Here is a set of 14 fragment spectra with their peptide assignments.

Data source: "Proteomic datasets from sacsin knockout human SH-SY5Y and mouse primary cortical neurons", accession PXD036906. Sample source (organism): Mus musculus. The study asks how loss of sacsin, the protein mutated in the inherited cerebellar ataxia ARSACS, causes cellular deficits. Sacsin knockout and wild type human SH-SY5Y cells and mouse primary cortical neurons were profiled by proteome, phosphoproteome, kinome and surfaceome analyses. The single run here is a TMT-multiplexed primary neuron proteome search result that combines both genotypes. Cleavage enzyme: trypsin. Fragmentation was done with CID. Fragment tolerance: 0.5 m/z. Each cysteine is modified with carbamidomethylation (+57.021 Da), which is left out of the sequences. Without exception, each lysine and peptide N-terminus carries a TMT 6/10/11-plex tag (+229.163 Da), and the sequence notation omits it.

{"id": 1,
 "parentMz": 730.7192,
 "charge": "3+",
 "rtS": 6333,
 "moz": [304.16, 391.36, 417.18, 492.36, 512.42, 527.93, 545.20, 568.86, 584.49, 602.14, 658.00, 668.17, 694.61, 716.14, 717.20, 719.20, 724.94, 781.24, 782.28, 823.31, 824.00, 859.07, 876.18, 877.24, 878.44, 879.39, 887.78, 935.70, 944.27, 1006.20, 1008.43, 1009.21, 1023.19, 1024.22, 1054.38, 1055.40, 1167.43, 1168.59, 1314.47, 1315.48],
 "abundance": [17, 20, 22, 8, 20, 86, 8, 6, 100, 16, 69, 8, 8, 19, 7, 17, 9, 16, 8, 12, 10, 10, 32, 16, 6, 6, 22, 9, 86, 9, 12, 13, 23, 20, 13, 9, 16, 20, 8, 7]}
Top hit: LPDLISDALFCNGQIER
Certainty: 99%
Marked peaks:
y2+: 304.16
y3+: 417.18
y8++: 512.42
b8++: 527.93
y4+: 545.20
y9++: 568.86
b9++: 584.49
y5+: 602.14
b10++: 658.00
b4+: 668.17
y6+: 716.14
y6+ iso1: 717.20
p-H2O+++: 724.94
b5+: 781.24
b5+ iso1: 782.28
b13++: 823.31
y7-NH3+: 859.07
y7+: 876.18
y7+ iso1: 877.24
b14++: 887.78
b15++: 944.27
y8-NH3+: 1006.20
b16++: 1008.43
y8+: 1023.19
b8+: 1054.38
b8+ iso1: 1055.40
b9+: 1167.43
b10+: 1314.47
b10+ iso1: 1315.48

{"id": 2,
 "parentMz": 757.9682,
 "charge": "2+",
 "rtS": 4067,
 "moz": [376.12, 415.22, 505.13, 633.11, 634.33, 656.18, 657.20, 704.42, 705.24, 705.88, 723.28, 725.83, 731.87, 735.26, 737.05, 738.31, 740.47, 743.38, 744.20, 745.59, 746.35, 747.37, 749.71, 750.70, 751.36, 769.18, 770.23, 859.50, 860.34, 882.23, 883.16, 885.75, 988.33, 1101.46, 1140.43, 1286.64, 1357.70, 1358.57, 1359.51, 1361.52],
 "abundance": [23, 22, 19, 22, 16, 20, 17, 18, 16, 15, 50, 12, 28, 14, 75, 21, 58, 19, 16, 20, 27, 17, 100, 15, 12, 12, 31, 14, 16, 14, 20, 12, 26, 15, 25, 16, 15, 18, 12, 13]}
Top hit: NALQLLQEK
Certainty: 99%
Marked peaks:
y1+: 376.12
b2+: 415.22
y2+: 505.13
y3+: 633.11
b4+: 656.18
y4+: 746.35
y4+ iso1: 747.37
p-NH3++: 749.71
b5-H2O+: 751.36
b5+: 769.18
y5+: 859.50
b6+: 882.23

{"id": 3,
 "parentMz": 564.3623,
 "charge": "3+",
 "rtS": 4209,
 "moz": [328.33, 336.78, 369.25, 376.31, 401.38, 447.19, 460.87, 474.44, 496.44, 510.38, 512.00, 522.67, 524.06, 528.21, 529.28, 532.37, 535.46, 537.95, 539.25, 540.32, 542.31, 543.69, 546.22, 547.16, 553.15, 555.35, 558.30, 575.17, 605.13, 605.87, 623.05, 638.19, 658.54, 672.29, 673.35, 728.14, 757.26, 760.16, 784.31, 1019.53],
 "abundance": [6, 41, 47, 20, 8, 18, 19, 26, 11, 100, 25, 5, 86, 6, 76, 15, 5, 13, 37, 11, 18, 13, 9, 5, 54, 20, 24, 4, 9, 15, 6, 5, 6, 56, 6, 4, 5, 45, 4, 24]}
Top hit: RGPGLPLVPQAK
Certainty: 99%
Marked peaks:
y4++: 336.78
y1+: 376.31
y2+: 447.19
b7++: 460.87
b8++: 510.38
y3+: 575.17
b10++: 623.05
b11++: 658.54
y4+: 672.29
y4+ iso1: 673.35
b8+: 1019.53

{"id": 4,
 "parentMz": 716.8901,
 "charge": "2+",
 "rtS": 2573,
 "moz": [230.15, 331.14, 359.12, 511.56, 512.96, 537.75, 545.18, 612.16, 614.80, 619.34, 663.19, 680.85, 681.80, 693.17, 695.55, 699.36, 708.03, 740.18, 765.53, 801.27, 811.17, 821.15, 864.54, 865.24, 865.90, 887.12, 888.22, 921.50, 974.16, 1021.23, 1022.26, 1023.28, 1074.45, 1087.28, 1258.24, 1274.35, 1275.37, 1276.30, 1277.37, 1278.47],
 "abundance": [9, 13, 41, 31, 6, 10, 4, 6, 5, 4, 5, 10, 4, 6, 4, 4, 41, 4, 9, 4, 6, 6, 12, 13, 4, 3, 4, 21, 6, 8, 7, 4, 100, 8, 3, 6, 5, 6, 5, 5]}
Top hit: EPGVQAYIGNR
Certainty: 99%
Marked peaks:
a1+: 331.14
b1+: 359.12
b3+: 512.96
y10++: 537.75
b4+: 612.16
y6+: 693.17
p-H2O++: 708.03
b5+: 740.18
b6+: 811.17
y7+: 821.15
b7+: 974.16
y10+: 1074.45
b8+: 1087.28
b10+: 1258.24

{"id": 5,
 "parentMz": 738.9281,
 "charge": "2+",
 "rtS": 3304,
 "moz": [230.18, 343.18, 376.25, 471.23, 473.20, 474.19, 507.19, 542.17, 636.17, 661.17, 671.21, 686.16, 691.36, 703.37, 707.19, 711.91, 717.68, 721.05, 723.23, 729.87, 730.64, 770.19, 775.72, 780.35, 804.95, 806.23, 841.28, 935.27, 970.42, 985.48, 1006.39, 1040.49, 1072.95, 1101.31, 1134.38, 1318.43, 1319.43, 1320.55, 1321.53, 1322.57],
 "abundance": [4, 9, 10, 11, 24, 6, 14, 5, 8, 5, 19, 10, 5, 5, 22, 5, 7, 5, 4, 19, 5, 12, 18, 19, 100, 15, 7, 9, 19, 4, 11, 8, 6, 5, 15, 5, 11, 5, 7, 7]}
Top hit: LQAEVAEMK
Certainty: 99%
Marked peaks:
b1+: 343.18
y1+: 376.25
b2+: 471.23
y2+: 507.19
b3+: 542.17
y3+: 636.17
b4+: 671.21
y4+: 707.19
p-H2O++: 729.87
b5+: 770.19
y5+: 806.23
b6+: 841.28
y6+: 935.27
b7+: 970.42
y7+: 1006.39
b8+: 1101.31
y8+: 1134.38

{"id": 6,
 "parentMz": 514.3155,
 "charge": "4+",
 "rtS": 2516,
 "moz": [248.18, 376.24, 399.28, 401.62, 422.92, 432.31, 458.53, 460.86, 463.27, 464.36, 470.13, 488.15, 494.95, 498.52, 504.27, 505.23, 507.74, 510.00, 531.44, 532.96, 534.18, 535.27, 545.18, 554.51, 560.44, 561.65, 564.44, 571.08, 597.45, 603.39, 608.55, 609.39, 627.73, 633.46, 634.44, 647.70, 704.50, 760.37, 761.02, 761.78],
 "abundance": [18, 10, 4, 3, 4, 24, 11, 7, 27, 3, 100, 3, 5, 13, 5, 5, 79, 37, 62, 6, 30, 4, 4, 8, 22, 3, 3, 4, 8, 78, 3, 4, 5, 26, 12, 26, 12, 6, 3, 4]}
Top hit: DVKPHCVLLASK
Certainty: 99%
Marked peaks:
y1+: 376.24
b7+++: 432.31
y2+: 463.27
y2+ iso1: 464.36
b8+++: 470.13
b9+++: 507.74
p-H2O++++: 510.00
b10+++: 531.44
y3+: 534.18
y3+ iso1: 535.27
b11+++: 560.44
b8++: 704.50
y5+: 760.37
b9++: 761.02

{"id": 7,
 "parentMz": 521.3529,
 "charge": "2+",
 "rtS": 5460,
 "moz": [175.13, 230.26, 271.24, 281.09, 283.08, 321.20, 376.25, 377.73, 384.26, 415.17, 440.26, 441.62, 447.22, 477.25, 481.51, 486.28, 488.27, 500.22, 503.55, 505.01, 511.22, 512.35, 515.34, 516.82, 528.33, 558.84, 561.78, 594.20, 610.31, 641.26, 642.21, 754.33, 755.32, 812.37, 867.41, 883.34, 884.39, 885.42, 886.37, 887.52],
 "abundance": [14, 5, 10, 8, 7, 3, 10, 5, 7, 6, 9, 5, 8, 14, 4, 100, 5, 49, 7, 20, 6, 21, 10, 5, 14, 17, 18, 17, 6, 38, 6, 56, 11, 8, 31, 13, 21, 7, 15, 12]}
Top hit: GGALLLLR
Certainty: 99%
Marked peaks:
y1+: 175.13
y3-NH3+: 384.26
b3+: 415.17
a4+: 500.22
p-H2O++: 512.35
b4+: 528.33
y5-NH3+: 610.31
b5+: 641.26
b5+ iso1: 642.21
b6+: 754.33
y7+: 755.32
b7+: 867.41

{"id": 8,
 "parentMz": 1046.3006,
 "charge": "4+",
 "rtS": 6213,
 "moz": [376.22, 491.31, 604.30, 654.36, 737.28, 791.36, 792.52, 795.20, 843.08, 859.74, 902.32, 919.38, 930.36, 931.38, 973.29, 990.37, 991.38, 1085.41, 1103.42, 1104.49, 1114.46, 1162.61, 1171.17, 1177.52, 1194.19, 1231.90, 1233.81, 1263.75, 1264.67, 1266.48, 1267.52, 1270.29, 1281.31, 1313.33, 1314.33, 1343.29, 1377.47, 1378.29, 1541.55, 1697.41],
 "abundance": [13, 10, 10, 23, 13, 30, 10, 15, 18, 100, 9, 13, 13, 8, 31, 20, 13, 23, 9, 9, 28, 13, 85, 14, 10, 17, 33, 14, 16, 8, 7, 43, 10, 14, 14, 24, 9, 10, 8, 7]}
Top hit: LFNPNDDGKEEPPTTLLWVQYYLAQHYDK
Certainty: 99%
Marked peaks:
y1+: 376.22
y2+: 491.31
b3+: 604.30
y3+: 654.36
y4+: 791.36
y4+ iso1: 792.52
b10++: 795.20
b11++ or y19-H2O+++: 859.74
y5+: 919.38
b6+: 930.36
b6+ iso1: 931.38
y6+: 990.37
y6+ iso1: 991.38
b8-NH3+ or y15++: 1085.41
y7+: 1103.42
b16++: 1114.46
b18++: 1263.75
y8+: 1266.48
y8+ iso1: 1267.52
b19++: 1313.33
b20++: 1377.47

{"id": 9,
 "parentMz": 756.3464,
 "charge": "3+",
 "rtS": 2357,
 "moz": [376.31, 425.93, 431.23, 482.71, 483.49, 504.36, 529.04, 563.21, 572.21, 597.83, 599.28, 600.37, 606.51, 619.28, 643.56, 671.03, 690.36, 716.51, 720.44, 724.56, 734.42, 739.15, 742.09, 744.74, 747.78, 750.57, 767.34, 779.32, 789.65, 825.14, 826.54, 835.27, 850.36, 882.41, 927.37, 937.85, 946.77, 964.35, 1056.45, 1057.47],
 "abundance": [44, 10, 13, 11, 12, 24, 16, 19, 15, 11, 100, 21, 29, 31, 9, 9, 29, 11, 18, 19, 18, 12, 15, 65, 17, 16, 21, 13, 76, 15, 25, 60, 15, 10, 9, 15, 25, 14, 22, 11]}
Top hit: GGSPAPACESCNCADQK
Certainty: 99%
Marked peaks:
y1+: 376.31
b3+: 431.23
y6++: 482.71
y2+: 504.36
b9++: 529.04
b10-H2O++ or y7++: 563.21
b10++: 572.21
b5+: 599.28
b5+ iso1: 600.37
y8++: 606.51
y3+: 619.28
y9++: 671.03
y4+: 690.36
b7+: 767.34
b13++: 789.65
y12++: 835.27
y5+: 850.36
b15++: 882.41
b8+: 927.37
y6+: 964.35
b9+: 1056.45
b9+ iso1: 1057.47

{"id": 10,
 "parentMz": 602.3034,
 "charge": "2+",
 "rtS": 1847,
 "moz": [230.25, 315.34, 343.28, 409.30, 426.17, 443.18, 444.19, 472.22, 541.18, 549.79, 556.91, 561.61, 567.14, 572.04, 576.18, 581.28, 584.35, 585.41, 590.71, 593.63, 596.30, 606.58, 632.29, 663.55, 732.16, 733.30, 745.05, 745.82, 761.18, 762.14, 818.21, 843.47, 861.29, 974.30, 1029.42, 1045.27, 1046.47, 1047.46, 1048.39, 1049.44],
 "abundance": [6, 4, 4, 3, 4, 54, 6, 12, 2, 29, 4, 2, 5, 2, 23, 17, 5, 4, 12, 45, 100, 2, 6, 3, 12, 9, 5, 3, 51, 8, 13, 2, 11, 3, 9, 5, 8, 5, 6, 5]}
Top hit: IECEGPNR
Certainty: 99%
Marked peaks:
a1+: 315.34
b1+: 343.28
y4-NH3+: 426.17
y4+: 443.18
b2+: 472.22
p-H2O++: 593.63
b3+: 632.29
y6+: 732.16
b4+: 761.18
b4+ iso1: 762.14
b5+: 818.21
y7+: 861.29
b7+: 1029.42

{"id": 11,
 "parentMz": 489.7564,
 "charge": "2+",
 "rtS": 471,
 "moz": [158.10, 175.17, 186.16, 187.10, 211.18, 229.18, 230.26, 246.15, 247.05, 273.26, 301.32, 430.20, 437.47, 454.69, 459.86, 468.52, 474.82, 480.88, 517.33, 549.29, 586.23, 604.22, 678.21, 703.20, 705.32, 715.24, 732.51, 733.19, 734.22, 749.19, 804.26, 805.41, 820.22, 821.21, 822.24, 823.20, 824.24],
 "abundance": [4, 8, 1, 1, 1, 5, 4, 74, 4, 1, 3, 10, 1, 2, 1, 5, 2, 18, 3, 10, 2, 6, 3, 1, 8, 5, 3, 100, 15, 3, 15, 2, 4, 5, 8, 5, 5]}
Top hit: AESSEAR
Certainty: 99%
Marked peaks:
y1-NH3+: 158.10
y1+: 175.17
y2-NH3+: 229.18
y2+: 246.15
b1+: 301.32
b2+: 430.20
p-H2O++: 480.88
b3+: 517.33
y5+: 549.29
b4+: 604.22
y6+: 678.21
a5+: 705.32
b5-H2O+: 715.24
b5+: 733.19
b5+ iso1: 734.22
b6+: 804.26
b6+ iso1: 805.41

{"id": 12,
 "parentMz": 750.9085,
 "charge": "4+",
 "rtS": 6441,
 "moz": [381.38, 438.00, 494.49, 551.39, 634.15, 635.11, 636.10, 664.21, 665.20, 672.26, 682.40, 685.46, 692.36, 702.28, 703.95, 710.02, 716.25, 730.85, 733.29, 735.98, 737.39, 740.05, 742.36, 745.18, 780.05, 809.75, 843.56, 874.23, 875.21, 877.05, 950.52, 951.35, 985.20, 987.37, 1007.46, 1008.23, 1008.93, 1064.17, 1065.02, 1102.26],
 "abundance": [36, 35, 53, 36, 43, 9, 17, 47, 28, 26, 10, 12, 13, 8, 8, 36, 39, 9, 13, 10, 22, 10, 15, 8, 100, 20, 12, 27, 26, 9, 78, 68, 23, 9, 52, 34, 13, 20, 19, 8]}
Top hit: SLSFPILNPALSQSSQPSPPLPGSHGR
Certainty: 90%
Marked peaks:
b5++: 381.38
y11++ or b8++: 551.39
y19+++: 634.15
b4+: 664.21
y20+++: 672.26
y14++: 702.28
y21+++: 710.02
y23+++: 780.05
y16++: 809.75
y19++ or b16++: 950.52
b7+ or y10-NH3+: 987.37
y20++: 1007.46
y21++: 1064.17

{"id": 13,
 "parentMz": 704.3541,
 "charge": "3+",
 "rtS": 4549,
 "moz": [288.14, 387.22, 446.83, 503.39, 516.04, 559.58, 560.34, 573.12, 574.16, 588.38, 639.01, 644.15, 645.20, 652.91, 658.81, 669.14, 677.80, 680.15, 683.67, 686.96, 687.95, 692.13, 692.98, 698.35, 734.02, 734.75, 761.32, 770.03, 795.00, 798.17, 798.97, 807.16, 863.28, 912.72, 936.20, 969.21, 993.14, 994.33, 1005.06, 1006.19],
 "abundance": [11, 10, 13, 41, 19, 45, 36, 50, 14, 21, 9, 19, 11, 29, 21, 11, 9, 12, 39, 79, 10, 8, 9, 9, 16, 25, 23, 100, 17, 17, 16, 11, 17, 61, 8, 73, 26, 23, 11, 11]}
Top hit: CSSCAPIIGEYAGEVLR
Certainty: 99%
Marked peaks:
y4+: 516.04
b8++: 559.58
y5+: 573.12
y5+ iso1: 574.16
b9++: 588.38
y6+: 644.15
y6+ iso1: 645.20
b10++: 652.91
y12++: 658.81
p-H2O+++: 698.35
b11++: 734.02
b12++: 770.03
b5+: 795.00
b13++: 798.17
y7+: 807.16
b15++: 912.72
y8+: 936.20
b16++: 969.21
y9+: 993.14

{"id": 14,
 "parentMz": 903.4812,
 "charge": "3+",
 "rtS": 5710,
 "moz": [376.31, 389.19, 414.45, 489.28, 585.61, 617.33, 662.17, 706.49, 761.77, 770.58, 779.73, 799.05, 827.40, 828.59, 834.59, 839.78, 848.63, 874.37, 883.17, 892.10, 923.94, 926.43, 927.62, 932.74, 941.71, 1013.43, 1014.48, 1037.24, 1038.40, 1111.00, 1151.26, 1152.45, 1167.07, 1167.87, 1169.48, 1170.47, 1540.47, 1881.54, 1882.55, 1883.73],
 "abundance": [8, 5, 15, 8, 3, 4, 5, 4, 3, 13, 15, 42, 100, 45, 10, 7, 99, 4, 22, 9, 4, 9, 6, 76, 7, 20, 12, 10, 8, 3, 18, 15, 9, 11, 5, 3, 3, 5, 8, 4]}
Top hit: EESSPDYNPYQGVSVPLQLK
Certainty: 99%
Marked peaks:
y1+: 376.31
y5++: 414.45
y2+: 489.28
y9++: 585.61
y3+: 617.33
b4+: 662.17
b10++: 706.49
b11++ or y12-H2O++: 770.58
y12++: 779.73
b12++: 799.05
y5+: 827.40
y5+ iso1: 828.59
b13++: 848.63
b6+: 874.37
b14-H2O++ or b14-NH3++: 883.17
b14++: 892.10
y6+: 926.43
y6+ iso1: 927.62
b15-H2O++: 932.74
b15++: 941.71
y7+: 1013.43
y7+ iso1: 1014.48
b7+: 1037.24
y18++: 1111.00
b8+: 1151.26
b8+ iso1: 1152.45
b19++: 1167.07
y9+: 1169.48
y9+ iso1: 1170.47
b15+: 1881.54